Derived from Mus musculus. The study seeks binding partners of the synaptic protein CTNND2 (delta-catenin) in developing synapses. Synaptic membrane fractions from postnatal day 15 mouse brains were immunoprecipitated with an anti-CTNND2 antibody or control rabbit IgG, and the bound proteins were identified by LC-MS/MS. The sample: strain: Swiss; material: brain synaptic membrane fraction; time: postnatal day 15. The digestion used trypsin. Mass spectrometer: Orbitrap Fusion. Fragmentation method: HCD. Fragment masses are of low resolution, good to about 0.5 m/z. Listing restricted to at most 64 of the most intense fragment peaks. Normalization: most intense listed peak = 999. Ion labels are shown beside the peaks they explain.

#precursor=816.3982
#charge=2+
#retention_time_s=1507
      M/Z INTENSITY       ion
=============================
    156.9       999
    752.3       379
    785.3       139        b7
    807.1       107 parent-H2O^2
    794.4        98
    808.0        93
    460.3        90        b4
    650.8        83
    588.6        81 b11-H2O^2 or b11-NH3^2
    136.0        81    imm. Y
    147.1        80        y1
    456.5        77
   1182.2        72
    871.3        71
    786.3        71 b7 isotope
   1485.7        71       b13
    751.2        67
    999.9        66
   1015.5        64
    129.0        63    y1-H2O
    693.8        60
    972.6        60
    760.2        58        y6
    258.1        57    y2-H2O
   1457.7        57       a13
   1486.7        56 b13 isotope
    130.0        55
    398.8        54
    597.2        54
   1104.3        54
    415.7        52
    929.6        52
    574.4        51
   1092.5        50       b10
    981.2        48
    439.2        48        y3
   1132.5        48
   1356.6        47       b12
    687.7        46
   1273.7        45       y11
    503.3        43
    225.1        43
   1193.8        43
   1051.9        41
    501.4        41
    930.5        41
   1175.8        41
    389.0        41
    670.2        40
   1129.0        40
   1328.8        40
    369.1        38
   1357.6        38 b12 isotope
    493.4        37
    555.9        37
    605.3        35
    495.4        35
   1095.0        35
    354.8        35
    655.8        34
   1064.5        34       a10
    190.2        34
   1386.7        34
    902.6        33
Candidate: TTRTPEVSGYTYEK
How sure: 99%
Bonds covered: 8 of 13
Protein match: Microtubule-associated protein 1B (Map1b, P14873)
Taxon: Mus musculus
Order not shown by the fragments: T1-R3, P5-V7, G9-Y10